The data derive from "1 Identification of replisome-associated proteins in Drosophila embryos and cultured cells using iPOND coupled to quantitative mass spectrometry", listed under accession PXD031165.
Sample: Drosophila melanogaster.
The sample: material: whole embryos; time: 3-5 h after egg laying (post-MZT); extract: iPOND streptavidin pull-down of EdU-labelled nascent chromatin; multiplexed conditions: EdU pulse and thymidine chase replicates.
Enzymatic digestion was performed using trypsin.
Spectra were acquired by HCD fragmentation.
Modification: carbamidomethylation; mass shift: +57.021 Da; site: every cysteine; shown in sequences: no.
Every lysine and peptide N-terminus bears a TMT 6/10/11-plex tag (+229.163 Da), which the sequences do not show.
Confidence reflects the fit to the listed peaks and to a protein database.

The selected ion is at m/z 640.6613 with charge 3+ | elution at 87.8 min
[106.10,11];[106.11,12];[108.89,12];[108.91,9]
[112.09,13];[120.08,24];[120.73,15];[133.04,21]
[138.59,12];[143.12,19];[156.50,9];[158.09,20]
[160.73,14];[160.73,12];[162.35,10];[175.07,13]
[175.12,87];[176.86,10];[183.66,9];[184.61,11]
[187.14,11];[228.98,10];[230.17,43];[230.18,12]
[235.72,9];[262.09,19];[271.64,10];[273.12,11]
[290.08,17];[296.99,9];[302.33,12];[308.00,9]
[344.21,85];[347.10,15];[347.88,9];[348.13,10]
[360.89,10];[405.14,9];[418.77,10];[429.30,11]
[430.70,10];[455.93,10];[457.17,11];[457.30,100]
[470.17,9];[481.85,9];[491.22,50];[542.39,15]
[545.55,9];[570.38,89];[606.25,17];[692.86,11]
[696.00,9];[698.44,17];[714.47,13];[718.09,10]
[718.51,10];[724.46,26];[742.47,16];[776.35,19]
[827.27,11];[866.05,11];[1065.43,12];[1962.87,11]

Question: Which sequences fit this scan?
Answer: NLLATLCEGIDSNDR
Certainty: 0.99

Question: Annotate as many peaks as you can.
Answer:
112.09: R-NH3 immonium
133.04: C(cam) immonium
158.09: y1-NH3
175.12: y1
230.17: tag ion
262.09: CE-CO internal
273.12: y2-NH3
290.08: CE internal
344.21: b1
347.10: CEG internal
429.30: a2
457.30: b2
491.22: y4
542.39: a3
570.38: b3
606.25: y5
714.47: a5
724.46: b5-H2O
742.47: b5
776.35: y7
1065.43: y9

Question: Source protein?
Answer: Brahma associated protein 170kD (Bap170, A1Z6M0), residues 450 to 464; number of other genes with the same peptide: 1.

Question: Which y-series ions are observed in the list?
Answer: y1, y4, y5, y7 and y9.

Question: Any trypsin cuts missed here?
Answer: It has none.

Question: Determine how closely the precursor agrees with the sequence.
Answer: Compared with the calculated m/z (640.6613), the error amounts to 0.0 ppm.